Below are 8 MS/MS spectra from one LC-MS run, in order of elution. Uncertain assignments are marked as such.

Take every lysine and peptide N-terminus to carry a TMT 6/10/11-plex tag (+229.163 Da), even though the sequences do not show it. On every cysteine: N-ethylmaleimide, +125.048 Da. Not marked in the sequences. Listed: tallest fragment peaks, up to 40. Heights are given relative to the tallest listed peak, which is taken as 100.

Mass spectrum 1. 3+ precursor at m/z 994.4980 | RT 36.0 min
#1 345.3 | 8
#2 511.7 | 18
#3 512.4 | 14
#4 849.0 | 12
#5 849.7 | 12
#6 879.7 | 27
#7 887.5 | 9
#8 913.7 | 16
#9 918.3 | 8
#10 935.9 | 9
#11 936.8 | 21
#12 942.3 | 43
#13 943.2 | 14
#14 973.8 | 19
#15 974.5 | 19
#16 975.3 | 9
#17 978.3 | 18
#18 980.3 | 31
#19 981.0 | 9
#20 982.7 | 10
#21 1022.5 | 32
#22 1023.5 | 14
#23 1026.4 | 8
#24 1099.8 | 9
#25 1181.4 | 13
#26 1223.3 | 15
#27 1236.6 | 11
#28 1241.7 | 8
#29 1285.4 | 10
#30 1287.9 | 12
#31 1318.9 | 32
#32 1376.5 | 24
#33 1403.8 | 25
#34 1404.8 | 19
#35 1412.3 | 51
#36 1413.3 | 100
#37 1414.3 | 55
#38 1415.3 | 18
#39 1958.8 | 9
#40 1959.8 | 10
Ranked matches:
  DFQYNEEEMKADKEEMTR selected as M+1 (prob. 99%)
PTMs: only the fixed ones | Formula: C119[13C]12H205N28[15N]3O43S2 | Calculated monoisotopic mass: 2979.4563 Da | Neutral mass: 2980.472 Da (M+1 peak)
Peak annotations:
y6 1022.5
y6²⁺ 511.7
y10²⁺ 849.0
y12²⁺ +EE 978.3
y14²⁺ +NE 1099.8
y15²⁺ +Y 1181.4
y17²⁺ +FQ 1318.9
y17³⁺ 879.7
b1 +D 345.3
b6 1026.4
b12 1958.8
b12²⁺ 980.3
b14²⁺ +KE 1223.3
b15²⁺ +E 1287.9
b17²⁺ +MT 1403.8
y11²⁺ or b11-H2O²⁺ 913.7
y16-NH3²⁺ or y16-H2O²⁺ 1236.6
y6+i 1023.5
b12+i 1959.8

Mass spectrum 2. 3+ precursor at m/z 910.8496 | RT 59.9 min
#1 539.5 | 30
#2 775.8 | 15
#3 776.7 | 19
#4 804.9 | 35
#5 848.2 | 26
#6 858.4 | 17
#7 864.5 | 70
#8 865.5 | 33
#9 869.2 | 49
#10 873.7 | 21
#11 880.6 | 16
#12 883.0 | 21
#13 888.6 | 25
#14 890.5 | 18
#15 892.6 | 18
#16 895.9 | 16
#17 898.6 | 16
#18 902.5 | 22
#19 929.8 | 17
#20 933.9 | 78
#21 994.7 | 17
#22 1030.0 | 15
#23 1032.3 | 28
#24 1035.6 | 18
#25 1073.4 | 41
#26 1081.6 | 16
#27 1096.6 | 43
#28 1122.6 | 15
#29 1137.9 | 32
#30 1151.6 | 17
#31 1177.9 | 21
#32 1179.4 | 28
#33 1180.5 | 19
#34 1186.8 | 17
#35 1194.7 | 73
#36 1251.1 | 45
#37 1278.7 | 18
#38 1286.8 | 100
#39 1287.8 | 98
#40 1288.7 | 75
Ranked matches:
  ILESSLYSAKGEEPVEYK selected as M+1 (prob. 99%)
PTMs: only the fixed ones | Formula: C116[13C]12H204N23[15N]3O38 | Calculated monoisotopic mass: 2728.5143 Da | Neutral mass: 2729.527 Da (M+1 peak)
Peak annotations:
y2 +YK 539.5
y5 +PVE 864.5
y8 +GEE 1179.4
y11²⁺ +SAK 848.2
y12²⁺ +Y 929.8
y14²⁺ +SL 1030.0
y15²⁺ +S 1073.4
y16²⁺ +E 1137.9
b7 1035.6
b10²⁺ +SAK 775.8
b12²⁺ +GE 869.2
b13²⁺ +E 933.9
b17²⁺ 1177.9
y10²⁺ or b11²⁺ 804.9
y7 or b8 1122.6
y5+i 865.5
y8+i 1180.5

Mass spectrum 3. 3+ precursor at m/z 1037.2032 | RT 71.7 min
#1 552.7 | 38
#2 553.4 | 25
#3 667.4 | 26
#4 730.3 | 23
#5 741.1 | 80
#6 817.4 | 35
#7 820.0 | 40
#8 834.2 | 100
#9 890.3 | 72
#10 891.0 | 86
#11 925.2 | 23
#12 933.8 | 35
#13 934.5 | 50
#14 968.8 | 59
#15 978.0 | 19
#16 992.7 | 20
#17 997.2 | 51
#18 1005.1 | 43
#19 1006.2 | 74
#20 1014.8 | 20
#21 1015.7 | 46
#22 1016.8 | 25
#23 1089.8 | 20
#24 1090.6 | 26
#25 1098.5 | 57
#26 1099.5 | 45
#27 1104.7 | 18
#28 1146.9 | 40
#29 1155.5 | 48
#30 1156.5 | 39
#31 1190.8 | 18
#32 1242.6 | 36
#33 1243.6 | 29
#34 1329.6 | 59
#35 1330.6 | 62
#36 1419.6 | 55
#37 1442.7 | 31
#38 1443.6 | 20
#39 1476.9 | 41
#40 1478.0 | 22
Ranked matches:
  SEKEGDTQFWLSSGPALSGSWQPR selected as M+1 (prob. 95%)
  SEKEGDTQ[Deamidated]FWLSSGPALSGSWQPR (prob. 5%)
PTMs: only the fixed ones | Formula: C133[13C]8H212N34[15N]2O43 | Calculated monoisotopic mass: 3107.5718 Da | Neutral mass: 3108.588 Da (M+1 peak)
Peak annotations (top candidate):
y6 730.3
y7 +S 817.4
y10 +PAL 1098.5
y11 +G 1155.5
y12 +S 1242.6
y13 +S 1329.6
y14 +L 1442.7
b6 1104.7
b6²⁺ 552.7
b8²⁺ +TQ 667.4
b9²⁺ +F 741.1
b10²⁺ +W 834.2
b11²⁺ +L 890.3
b12²⁺ +S 933.8
b14²⁺ +SG 1006.2
b16²⁺ +PA 1089.8
b17²⁺ +L 1146.9
b22²⁺ 1419.6
b12-H2O²⁺ 925.2
y10+i 1099.5
y11+i 1156.5
y12+i 1243.6
y14+i 1443.6

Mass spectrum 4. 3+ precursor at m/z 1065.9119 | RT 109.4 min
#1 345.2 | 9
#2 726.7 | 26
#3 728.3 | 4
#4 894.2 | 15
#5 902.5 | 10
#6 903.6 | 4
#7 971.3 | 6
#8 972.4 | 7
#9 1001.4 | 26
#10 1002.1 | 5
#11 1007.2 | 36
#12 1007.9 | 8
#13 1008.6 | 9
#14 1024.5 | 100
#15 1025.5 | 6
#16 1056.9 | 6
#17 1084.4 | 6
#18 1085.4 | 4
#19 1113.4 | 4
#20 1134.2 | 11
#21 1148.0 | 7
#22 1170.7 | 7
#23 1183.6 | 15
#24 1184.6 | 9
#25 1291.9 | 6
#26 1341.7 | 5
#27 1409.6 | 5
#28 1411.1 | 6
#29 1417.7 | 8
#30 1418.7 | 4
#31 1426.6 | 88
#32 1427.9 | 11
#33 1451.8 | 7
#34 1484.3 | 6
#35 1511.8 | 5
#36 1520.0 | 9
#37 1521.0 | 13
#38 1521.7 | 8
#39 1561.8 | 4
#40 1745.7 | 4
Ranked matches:
  N[Deamidated]GIVNENIVPEGYDFVFRPISASAK (prob. 50%)
  NGIVNEN[Deamidated]IVPEGYDFVFRPISASAK (prob. 30%)
  NGIVN[Deamidated]ENIVPEGYDFVFRPISASAK (prob. 10%)
Neutral mass: 3194.714 Da
Peak annotations (top candidate):
y7 902.5
y11 1451.8
y11²⁺ 726.7
y14²⁺ +GYD 894.2
y16²⁺ +PE 1007.2
y18²⁺ +IV 1113.4
y21²⁺ +NEN 1291.9
y24²⁺ +GIV 1426.6
b1 +N[Deamidated] 345.2
b5 728.3
b7 +EN 971.3
b8 +I 1084.4
b9 +V 1183.6
b11 +PE 1409.6
b18²⁺ 1148.0
y24-NH3²⁺ or y24-H2O²⁺ 1417.7
y7+i 903.6
b8+i 1085.4
b9+i 1184.6

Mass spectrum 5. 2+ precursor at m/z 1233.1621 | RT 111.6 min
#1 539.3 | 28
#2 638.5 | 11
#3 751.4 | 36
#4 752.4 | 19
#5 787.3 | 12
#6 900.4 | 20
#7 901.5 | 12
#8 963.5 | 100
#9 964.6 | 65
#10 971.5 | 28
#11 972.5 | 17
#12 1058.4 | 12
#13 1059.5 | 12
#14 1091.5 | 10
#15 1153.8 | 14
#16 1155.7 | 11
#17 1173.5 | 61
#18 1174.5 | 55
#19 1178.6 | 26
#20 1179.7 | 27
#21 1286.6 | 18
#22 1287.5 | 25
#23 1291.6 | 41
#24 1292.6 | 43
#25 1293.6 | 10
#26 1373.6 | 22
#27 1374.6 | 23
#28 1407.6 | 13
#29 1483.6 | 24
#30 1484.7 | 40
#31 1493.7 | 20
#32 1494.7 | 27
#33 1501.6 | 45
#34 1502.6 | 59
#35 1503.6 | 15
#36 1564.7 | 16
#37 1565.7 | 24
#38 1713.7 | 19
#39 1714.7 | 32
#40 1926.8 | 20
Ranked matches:
  ELCSLASDLSQPDLVYK selected as M+1 (prob. 99%)
PTMs: only the fixed ones | Formula: C104[13C]8H180N22[15N]2O35S | Calculated monoisotopic mass: 2463.2973 Da | Neutral mass: 2464.310 Da (M+1 peak)
Peak annotations:
y2 +YK 539.3
y3 +V 638.5
y4 +L 751.4
y6 +PD 963.5
y7 +Q 1091.5
y8 +S 1178.6
y9 +L 1291.6
y11 +SD 1493.7
y12 +A 1564.7
b4 787.3
b5 +L 900.4
b6 +A 971.5
b7 +S 1058.4
b8 +D 1173.5
b9 +L 1286.6
b10 +S 1373.6
b11 +Q 1501.6
b13 +PD 1713.7
b11-H2O 1483.6
b11-NH3 1484.7
y4+i 752.4
b5+i 901.5
y6+i 964.6
b6+i 972.5
b8+i 1174.5
b10+i 1374.6

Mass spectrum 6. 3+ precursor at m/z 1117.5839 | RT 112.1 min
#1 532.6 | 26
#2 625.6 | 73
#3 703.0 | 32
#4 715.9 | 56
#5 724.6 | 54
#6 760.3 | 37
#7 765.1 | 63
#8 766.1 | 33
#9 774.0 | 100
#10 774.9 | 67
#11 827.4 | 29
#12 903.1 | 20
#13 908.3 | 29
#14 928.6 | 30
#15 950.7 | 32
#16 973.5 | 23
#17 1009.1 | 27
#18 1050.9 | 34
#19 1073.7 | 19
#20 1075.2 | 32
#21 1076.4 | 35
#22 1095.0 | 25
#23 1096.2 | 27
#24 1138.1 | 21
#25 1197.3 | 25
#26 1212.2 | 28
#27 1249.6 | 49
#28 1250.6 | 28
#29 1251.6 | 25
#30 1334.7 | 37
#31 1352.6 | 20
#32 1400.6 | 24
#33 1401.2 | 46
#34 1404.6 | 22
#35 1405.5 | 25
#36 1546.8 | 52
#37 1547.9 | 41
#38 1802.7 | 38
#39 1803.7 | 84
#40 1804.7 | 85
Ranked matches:
  EKYAIGEPTVPSTLAEEFTYNPFMR selected as M+2 (prob. 85%)
PTMs: only the fixed ones | Formula: C148[13C]8H236N32[15N]2O45S | Calculated monoisotopic mass: 3347.7154 Da | Neutral mass: 3349.730 Da (M+2 peak)
Peak annotations:
y6 827.4
y7 +T 928.6
y8 +F 1075.2
y11 +AEE 1404.6
y11²⁺ 703.0
y15 1802.7
y18²⁺ +PTV 1050.9
b5²⁺ 532.6
b7 +GE 1249.6
b7²⁺ 625.6
b9²⁺ +PT 724.6
b10 +V 1546.8
b10²⁺ 774.0
b14²⁺ 973.5
b21²⁺ 1400.6
b7+i 1250.6
b10+i 1547.9

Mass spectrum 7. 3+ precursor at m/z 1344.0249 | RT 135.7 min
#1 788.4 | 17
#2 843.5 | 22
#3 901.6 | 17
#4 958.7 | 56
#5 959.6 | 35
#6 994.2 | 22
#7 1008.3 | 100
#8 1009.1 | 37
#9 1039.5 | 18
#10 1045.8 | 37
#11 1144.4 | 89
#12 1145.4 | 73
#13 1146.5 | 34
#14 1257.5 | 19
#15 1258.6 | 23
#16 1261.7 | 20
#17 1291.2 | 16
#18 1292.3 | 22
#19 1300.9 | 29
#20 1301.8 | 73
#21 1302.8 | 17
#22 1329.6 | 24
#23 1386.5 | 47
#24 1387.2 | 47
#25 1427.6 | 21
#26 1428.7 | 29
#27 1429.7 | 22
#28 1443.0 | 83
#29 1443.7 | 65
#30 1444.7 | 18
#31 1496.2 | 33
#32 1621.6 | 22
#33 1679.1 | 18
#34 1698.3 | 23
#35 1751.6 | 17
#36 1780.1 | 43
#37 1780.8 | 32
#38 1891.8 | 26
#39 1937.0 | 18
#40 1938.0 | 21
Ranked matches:
  AQEDDLKWVEENVPSSVTDVALPALLDSDEER selected as M+2 (prob. 85%)
PTMs: only the fixed ones | Formula: C169[13C]8H281N41[15N]2O63 | Calculated monoisotopic mass: 4027.0315 Da | Neutral mass: 4029.053 Da (M+2 peak)
Peak annotations:
y10 1144.4
y11 +L 1257.5
y13 +VA 1427.6
b5 788.4
b7 +LK 1258.6
b19²⁺ 1300.9
b21²⁺ +VA 1386.5
b22²⁺ +L 1443.0
b11²⁺ or b6 901.6
b12²⁺ or y18²⁺ 958.7
y10+i 1145.4

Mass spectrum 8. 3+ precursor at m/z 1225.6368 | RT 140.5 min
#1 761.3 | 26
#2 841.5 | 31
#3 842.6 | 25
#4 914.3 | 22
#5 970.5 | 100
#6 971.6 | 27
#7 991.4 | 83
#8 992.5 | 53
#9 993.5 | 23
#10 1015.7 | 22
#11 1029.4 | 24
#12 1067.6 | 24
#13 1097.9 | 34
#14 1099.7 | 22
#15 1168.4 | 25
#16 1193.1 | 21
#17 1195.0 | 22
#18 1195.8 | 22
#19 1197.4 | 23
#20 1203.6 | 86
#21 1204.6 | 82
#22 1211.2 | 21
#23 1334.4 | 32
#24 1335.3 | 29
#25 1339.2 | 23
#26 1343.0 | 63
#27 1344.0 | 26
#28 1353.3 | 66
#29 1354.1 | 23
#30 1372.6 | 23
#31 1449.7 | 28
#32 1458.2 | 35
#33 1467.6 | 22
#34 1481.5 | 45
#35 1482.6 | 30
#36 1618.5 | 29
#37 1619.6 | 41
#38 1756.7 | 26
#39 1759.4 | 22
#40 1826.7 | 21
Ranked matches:
  EQALGLEPTLGQLLGVAHHFDLDTETPAN[Ammonia-loss]GYR (prob. 35%)
Neutral mass: 3673.889 Da
Peak annotations:
y7 761.3
y9 +TE 991.4
y12 +DLD 1334.4
y13 +F 1481.5
y14 +H 1618.5
y16 +AH 1826.7
y16²⁺ 914.3
y22²⁺ 1197.4
y25²⁺ +PTL 1353.3
b6 841.5
b7 +E 970.5
b8 +P 1067.6
b9 +T 1168.4
b18²⁺ 1029.4
b19²⁺ +H 1097.9
b23²⁺ 1343.0
b25²⁺ +TE 1458.2
b12-NH3 1449.7
b7+i 971.6
y9+i 992.5
y12+i 1335.3
y13+i 1482.6

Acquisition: The sample material stems from Mus musculus. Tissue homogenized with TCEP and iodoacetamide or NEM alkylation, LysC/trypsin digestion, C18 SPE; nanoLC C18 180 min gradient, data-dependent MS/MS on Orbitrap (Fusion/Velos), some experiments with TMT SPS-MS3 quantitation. Cleaved with trypsin. The instrument was LTQ Orbitrap Velos, and the fragmentation method was CID. Fragment tolerance: 0.5 m/z.